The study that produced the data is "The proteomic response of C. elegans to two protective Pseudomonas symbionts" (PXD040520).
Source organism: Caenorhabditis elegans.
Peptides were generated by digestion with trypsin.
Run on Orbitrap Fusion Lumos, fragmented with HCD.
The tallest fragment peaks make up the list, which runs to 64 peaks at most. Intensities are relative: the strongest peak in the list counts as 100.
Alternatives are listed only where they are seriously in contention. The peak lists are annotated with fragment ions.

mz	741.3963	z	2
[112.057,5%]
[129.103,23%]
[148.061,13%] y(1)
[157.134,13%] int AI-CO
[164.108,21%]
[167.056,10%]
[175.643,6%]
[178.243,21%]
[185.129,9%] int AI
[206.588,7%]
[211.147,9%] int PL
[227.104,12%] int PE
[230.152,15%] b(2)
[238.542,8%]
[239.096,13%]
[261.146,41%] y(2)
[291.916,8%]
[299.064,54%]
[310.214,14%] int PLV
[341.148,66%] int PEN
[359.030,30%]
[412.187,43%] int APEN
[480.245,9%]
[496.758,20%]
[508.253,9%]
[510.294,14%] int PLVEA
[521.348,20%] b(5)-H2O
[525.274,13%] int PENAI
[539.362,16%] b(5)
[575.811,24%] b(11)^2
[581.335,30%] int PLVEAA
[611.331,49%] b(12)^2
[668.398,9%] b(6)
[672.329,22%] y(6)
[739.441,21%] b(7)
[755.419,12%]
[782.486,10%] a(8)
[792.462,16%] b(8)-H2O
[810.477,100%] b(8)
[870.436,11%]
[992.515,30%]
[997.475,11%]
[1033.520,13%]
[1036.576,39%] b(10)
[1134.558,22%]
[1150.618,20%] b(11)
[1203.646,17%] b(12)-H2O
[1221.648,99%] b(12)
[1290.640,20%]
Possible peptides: {"KTPLVEAAPENAIE": 0.99}
Calculated mass: 1480.7773 Da
Bond coverage: 9 of 13
Species: Caenorhabditis elegans
Stretches of unproven order: K1-T2, P3-V5, P9-E10